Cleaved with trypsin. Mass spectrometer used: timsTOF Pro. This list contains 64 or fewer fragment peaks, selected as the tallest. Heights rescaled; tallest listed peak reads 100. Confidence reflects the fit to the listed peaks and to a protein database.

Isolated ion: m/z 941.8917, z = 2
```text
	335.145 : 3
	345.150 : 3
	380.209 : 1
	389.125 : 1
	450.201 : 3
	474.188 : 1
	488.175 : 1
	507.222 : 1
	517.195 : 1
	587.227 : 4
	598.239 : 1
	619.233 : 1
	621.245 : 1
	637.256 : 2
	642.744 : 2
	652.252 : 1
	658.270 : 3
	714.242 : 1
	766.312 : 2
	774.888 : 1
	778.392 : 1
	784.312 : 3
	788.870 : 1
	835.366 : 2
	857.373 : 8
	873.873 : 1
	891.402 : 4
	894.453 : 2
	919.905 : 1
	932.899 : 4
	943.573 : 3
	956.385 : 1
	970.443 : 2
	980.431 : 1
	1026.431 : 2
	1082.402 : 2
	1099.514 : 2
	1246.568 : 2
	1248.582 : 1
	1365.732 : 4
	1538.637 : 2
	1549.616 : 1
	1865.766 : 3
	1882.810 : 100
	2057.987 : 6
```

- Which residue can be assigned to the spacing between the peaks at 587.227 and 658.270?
  The gap equals 71.043 and corresponds to alanine (A), which has a residue mass of 71.037.

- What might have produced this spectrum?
  TNEYEFEIAQAHDC[Carbamidomethyl]R (90%)

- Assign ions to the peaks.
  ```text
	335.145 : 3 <y2>
	345.150 : 3 <?>
	380.209 : 1 <?>
	389.125 : 1 <?>
	450.201 : 3 <?>
	474.188 : 1 <?>
	488.175 : 1 <?>
	507.222 : 1 <?>
	517.195 : 1 <?>
	587.227 : 4 <y4>
	598.239 : 1 <?>
	619.233 : 1 <b5-H2O>
	621.245 : 1 <?>
	637.256 : 2 <b5>
	642.744 : 2 <?>
	652.252 : 1 <?>
	658.270 : 3 <y5>
	714.242 : 1 <?>
	766.312 : 2 <b6-H2O>
	774.888 : 1 <?>
	778.392 : 1 <?>
	784.312 : 3 <b6>
	788.870 : 1 <?>
	835.366 : 2 <?>
	857.373 : 8 <y7>
	873.873 : 1 <?>
	891.402 : 4 <?>
	894.453 : 2 <?>
	919.905 : 1 <?>
	932.899 : 4 <prec-H2O++>
	943.573 : 3 <?>
	956.385 : 1 <?>
	970.443 : 2 <y8>
	980.431 : 1 <?>
	1026.431 : 2 <b8>
	1082.402 : 2 <?>
	1099.514 : 2 <y9>
	1246.568 : 2 <y10>
	1248.582 : 1 <?>
	1365.732 : 4 <?>
	1538.637 : 2 <?>
	1549.616 : 1 <?>
	1865.766 : 3 <?>
	1882.810 : 100 <?>
	2057.987 : 6 <?>
```

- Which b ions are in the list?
  b5, b6 and b8.

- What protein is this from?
  DNA-binding response regulator, NarL/FixJ family, contains REC and HTH domains (SAMN05444388_10916, A0A1M6P7Q0), residues 39 to 53.

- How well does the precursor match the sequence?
  The error is -14.0 ppm, given a calculated m/z of 941.9049.

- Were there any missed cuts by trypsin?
  It has none.